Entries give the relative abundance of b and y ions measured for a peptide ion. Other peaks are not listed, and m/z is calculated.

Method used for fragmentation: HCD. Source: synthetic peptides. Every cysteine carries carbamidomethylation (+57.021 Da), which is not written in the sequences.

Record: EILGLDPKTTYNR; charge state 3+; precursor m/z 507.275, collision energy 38
175.119/17 (y1)
243.134/10 (b2)
289.162/4 (y2)
391.711/15 (y6^2)
440.238/75 (y7^2)
452.225/10 (y3)
497.751/3 (y8^2)
553.273/28 (y4)
582.804/21 (y10^2)
639.346/12 (y11^2)
654.321/100 (y5)
782.416/29 (y6)
879.468/62 (y7)
994.495/7 (y8)

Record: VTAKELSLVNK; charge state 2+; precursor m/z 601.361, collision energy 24
147.113/100 (y1)
201.123/8 (b2)
261.156/23 (y2)
360.224/7 (y3)
465.785/13 (y8^2)
501.303/26 (y9^2)
529.298/16 (b5)
551.827/35 (y10^2)
560.340/10 (y5)
673.424/7 (y6)
729.414/6 (b7)
802.467/22 (y7)
842.498/10 (b8)
930.562/7 (y8)
1001.599/12 (y9)

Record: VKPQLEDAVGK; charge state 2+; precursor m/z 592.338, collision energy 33
147.113/12 (y1)
204.134/15 (y2)
228.171/14 (b2)
303.203/3 (y3)
374.240/6 (y4)
430.230/1 (y8^2)
478.756/100 (y9^2)
489.267/5 (y5)
542.803/17 (y10^2)
618.309/6 (y6)
731.393/17 (y7)
859.452/7 (y8)
881.473/11 (b8)
956.505/67 (y9)

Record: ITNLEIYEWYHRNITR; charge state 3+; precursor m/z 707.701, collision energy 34
175.119/36 (y1)
215.139/33 (b2)
276.167/8 (y2)
329.182/25 (b3)
389.251/2 (y3)
398.730/5 (y6^2)
442.266/3 (b4)
480.262/6 (y7^2)
503.294/10 (y4)
571.309/2 (b5)
573.302/33 (y8^2)
637.823/15 (y9^2)
719.355/58 (y10^2)
775.897/83 (y11^2)
809.904/2 (b12^2)
840.418/100 (y12^2)
866.926/2 (b13^2)
896.960/51 (y13^2)
953.982/84 (y14^2)
973.992/3 (b15^2)
1004.505/69 (y15^2)

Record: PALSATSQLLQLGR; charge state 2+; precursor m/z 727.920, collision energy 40
169.097/100 (b2)
175.119/30 (y1)
232.140/11 (y2)
282.181/17 (b3)
345.224/9 (y3)
369.213/7 (b4)
440.250/2 (b5)
473.283/11 (y4)
586.367/13 (y5)
699.451/11 (y6)
827.510/6 (y7)
914.542/22 (y8)
1015.589/24 (y9)
1086.627/17 (y10)
1173.659/34 (y11)
1286.743/13 (y12)
1357.780/10 (y13)